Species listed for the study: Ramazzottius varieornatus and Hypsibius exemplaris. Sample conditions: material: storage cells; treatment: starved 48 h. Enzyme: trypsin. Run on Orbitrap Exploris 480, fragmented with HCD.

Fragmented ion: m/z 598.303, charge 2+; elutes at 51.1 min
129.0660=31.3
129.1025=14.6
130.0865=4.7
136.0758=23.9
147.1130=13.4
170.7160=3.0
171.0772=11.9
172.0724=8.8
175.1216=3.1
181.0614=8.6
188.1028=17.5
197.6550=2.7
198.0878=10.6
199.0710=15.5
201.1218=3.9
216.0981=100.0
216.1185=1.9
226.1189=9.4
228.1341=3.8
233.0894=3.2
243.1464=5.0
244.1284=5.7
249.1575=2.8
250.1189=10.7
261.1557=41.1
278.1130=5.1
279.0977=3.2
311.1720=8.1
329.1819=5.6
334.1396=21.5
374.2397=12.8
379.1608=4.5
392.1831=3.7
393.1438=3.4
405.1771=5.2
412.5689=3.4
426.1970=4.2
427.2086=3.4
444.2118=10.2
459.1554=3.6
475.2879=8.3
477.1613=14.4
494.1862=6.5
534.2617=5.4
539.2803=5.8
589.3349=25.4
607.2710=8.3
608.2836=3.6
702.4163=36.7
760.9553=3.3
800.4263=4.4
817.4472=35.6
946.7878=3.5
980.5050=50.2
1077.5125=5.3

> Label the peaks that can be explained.
y1 147.1130, y2 261.1557, y3 374.2397, y4 475.2879, y5 589.3349, y6 702.4163, y7 817.4472, y8 980.5050, b2 216.0981, b3 379.1608, b4 494.1862, b5 607.2710, y1-H2O 129.1025, y1-NH3 130.0865, y2-H2O 243.1464, y2-NH3 244.1284, y9-NH3 1077.5125, b2-H2O 198.0878, b2-NH3 199.0710, b4-NH3 477.1613, a2 188.1028, IN internal 228.1341, NY-CO internal 250.1189, NY internal 278.1130, YD internal 279.0977, INT-H2O internal 311.1720, INT internal 329.1819, YDI internal 392.1831, NYD internal 393.1438, DINT internal 444.2118, imm Y 136.0758

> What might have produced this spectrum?
TNYDINTINK
Confidence: almost certain

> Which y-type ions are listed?
y1, y2, y3, y4, y5, y6, y7 and y8.

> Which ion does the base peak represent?
You are looking at b2 at m/z 216.0981, which corresponds to the first 2 residues (TN), charge 1+.